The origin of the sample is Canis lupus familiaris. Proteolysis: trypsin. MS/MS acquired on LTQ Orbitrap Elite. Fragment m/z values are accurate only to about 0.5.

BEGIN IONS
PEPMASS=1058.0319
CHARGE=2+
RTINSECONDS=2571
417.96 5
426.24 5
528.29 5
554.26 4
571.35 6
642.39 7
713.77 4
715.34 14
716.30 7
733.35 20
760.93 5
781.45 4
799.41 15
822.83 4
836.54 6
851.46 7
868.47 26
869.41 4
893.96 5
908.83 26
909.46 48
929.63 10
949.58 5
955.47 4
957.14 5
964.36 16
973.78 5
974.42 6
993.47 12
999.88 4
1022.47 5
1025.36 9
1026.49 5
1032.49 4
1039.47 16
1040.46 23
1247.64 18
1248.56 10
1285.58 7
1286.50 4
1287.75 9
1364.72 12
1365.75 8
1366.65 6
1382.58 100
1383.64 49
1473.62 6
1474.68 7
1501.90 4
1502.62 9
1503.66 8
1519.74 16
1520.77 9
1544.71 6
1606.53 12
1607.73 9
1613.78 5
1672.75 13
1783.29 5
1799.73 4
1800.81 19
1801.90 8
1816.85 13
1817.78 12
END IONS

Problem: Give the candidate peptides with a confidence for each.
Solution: {"AVQPLSHPSGSGEPEAQQPAK": "99%"}

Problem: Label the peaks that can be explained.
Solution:
426.24  y4-NH3
554.26  y5-NH3
642.39  y6
715.34  b7-H2O
733.35  b7
868.47  y8
869.41  y8 13C
908.83  y18²⁺
974.42  b10
1022.47  y20²⁺
1247.64  b13
1248.56  b13 13C
1285.58  y13
1286.50  y13 13C
1382.58  y14
1383.64  y14 13C
1473.62  b15
1474.68  b15 13C
1502.62  y15-NH3
1503.66  y15-NH3 13C
1519.74  y15
1520.77  y15 13C
1544.71  b16
1606.53  y16
1607.73  y16 13C
1672.75  b17
1799.73  y18-NH3
1800.81  b18
1801.90  b18 13C
1816.85  y18
1817.78  y18 13C

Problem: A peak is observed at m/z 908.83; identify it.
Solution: You are looking at y18²⁺ at m/z 908.83, which corresponds to the last 18 residues (PLSHPSGSGEPEAQQPAK), charge 2+.

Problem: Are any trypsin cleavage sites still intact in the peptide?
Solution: Missed cleavages: none.

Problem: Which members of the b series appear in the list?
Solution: b7, b10, b13, b15, b16, b17 and b18.

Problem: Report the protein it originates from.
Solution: Annexin (A0A8C0SH89), residues 28 to 48 (not unique: other genes encoding it, 1).